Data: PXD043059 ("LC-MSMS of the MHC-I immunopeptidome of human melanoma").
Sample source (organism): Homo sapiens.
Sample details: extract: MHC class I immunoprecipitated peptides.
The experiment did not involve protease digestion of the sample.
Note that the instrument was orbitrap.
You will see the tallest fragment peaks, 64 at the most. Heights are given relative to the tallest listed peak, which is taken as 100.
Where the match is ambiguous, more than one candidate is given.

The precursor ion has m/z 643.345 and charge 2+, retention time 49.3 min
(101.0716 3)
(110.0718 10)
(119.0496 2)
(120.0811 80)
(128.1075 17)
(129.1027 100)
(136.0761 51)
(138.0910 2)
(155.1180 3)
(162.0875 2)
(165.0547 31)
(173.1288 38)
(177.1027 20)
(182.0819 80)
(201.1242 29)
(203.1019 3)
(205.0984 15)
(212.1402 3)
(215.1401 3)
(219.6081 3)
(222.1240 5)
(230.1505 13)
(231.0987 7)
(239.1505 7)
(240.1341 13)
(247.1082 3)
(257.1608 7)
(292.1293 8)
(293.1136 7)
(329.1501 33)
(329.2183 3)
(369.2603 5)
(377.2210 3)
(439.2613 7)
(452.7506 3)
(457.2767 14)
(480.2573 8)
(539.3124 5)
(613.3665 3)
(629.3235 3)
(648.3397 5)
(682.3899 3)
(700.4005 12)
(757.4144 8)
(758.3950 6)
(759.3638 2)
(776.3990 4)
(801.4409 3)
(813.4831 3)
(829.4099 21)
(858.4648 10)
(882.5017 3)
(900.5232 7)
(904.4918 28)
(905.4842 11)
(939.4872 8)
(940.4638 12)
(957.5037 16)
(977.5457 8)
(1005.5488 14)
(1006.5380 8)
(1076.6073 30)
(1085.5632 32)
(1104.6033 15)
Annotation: 182.0819 y1 +Y, 329.1501 y2 +F, 829.4099 y7, 1085.5632 y9 +KQ, 201.1242 b2 +VT, 329.2183 b3 +K, 457.2767 b4 +Q, 700.4005 b6 +KD, 813.4831 b7 +L, 900.5232 b8 +S, 1104.6033 b10 +GF, 682.3899 b6-H2O, 882.5017 b8-H2O, 173.1288 a2, 1076.6073 a10, 177.1027 GF-CO internal, 205.0984 GF internal, 212.1402 TK-H2O internal, 230.1505 TK internal, 257.1608 KQ internal, 292.1293 SGF internal, 101.0716 imm. Q, 120.0811 imm. F, 136.0761 imm. Y
Rank 1: VTKQKDLSGFY
Probability correct: 0.99
Mods: none; Calculated mass: 1284.6714 Da; Bond coverage: 8 of 10; Protein match: Nuclear speckle splicing regulatory protein 1 (NSRP1, Q9H0G5); Protein positions: 174-184; Observed mass: 1284.675 Da